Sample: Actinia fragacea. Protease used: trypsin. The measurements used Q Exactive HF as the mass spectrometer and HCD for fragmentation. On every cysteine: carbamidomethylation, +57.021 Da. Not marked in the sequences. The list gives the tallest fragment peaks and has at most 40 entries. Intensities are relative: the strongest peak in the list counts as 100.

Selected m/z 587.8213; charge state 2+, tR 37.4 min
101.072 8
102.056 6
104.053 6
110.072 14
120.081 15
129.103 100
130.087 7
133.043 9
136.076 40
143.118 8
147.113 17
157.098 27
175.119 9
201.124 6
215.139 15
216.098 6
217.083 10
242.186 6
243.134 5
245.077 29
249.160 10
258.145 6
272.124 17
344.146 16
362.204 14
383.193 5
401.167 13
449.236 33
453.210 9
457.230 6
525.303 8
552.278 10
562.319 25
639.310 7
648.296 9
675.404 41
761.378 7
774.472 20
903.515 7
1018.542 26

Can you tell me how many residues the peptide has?
The peptide has 11 residues.

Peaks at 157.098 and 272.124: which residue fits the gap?
gap=115.026; residue=aspartate (D); residue mass=115.027

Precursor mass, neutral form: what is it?
1173.628 Da, obtained as 2 × (m/z − 1.00728).

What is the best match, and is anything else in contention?
GVDEVLLSSQK
P(correct): 0.99

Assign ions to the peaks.
101.072 immonium Q | 102.056 immonium E | 129.103 a2+ | 130.087 y1-NH3+ | 147.113 y1+ | 157.098 b2+ | 201.124 internal-LS | 216.098 internal-SQ | 217.083 internal-DE-CO | 245.077 internal-DE | 258.145 y2-NH3+ | 272.124 b3+ | 344.146 internal-VDE | 362.204 y3+ | 401.167 b4+ | 449.236 y4+ | 457.230 internal-DEVL | 562.319 y5+ | 675.404 y6+ | 774.472 y7+ | 903.515 y8+ | 1018.542 y9+

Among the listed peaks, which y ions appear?
y1, y3, y4, y5, y6, y7, y8 and y9.